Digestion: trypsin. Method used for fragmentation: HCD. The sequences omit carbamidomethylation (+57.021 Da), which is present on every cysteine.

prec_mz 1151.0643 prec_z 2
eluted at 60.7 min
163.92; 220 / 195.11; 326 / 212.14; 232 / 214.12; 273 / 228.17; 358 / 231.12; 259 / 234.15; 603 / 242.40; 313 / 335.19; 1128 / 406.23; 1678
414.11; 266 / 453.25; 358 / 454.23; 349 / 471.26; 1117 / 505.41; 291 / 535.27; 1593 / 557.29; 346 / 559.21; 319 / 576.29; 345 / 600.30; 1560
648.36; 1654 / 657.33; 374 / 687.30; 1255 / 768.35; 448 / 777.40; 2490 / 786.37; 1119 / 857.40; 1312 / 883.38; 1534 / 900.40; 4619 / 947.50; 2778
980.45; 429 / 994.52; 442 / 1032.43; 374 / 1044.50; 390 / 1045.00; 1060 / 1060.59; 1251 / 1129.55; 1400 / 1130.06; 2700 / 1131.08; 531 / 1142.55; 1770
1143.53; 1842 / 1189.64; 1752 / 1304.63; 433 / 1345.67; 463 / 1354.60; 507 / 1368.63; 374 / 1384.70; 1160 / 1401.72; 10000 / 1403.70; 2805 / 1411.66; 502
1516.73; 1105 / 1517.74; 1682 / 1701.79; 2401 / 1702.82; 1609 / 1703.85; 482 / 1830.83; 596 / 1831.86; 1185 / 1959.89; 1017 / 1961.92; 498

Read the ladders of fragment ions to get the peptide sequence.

Converting the precursor at m/z 1151.0643 (2+) to neutral mass gives 2300.114 Da.

y ladder (C-terminus first), start = water + proton (19.018):
y2 234.15: +215.13 = a gap that fits K + S (order open)
y3 335.19: +101.04 = T
y4 406.23: +71.04 = A
y5 535.27: +129.04 = E
y6 648.36: +113.09 = L/I
y7 777.40: +129.04 = E
y9 947.50: +170.10 = a gap that fits A + V, or G + L/I (order open)
y10 1060.59: +113.09 = L/I
y11 1189.64: +129.05 = E
y13 1401.72: +212.08 = a gap that fits D + P (order open)
y14 1516.73: +115.01 = D
y? 1830.83: +314.10 = unidentified residues
y? 1959.89: +129.06 = E
Step from the last y ion to MH+: 341.23 = unidentified residues

The b ions, taken from the N-terminus, build up from a proton (1.007):
b2 214.12: +213.11 = a gap that fits G + R, or N + V (order open)
b4 471.26: +257.14 = a gap that fits E + K, or R + T (order open)
b5 600.30: +129.04 = E
b6 657.33: +57.03 = G
b8 900.40: +243.07 = a gap that fits D + Q, or E + N (order open)
b? 1354.60: +454.20 = unidentified residues

Given the precursor mass, the b ion at 214.12 and the y ion at 1959.89 break bonds that are 128.12 apart: K
Given the precursor mass, the b ion at 657.33 and the y ion at 1516.73 break bonds that are 128.07 apart: Q

Result: <gap 213.11>KEEGQD<gap 212.08>EL<gap 170.10>ELEAT<gap 215.13>, incomplete where a mass is shown. L is written for L/I.

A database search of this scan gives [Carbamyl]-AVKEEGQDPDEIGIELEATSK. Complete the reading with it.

The gap of 213.11 is [Carbamyl]-AV, calculated 213.111.
The gap of 212.08 is PD, calculated 212.080.
The gap of 170.10 is GI, calculated 170.106.
The gap of 215.13 is SK, calculated 215.127.
The peptide's calculated mass is 2300.102 Da.

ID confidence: confident, 99%
Fragment ions: [(234.15, "y2"), (335.19, "y3"), (406.23, "y4"), (535.27, "y5"), (648.36, "y6"), (777.40, "y7"), (947.50, "y9"), (1060.59, "y10"), (1189.64, "y11"), (1304.63, "y12"), (1401.72, "y13"), (1516.73, "y14"), (1701.79, "y16"), (1830.83, "y17"), (1959.89, "y18"), (980.45, "y18++"), (1044.50, "y19++"), (214.12, "b2"), (471.26, "b4"), (600.30, "b5"), (657.33, "b6"), (900.40, "b8"), (1354.60, "b12"), (1411.66, "b13"), (1384.70, "y13-NH3"), (453.25, "b4-H2O"), (454.23, "b4-NH3"), (768.35, "b7-NH3"), (883.38, "b8-NH3"), (1142.55, "precursor-NH3++"), (228.17, "internal-VK"), (1517.74, "y14 M+1")]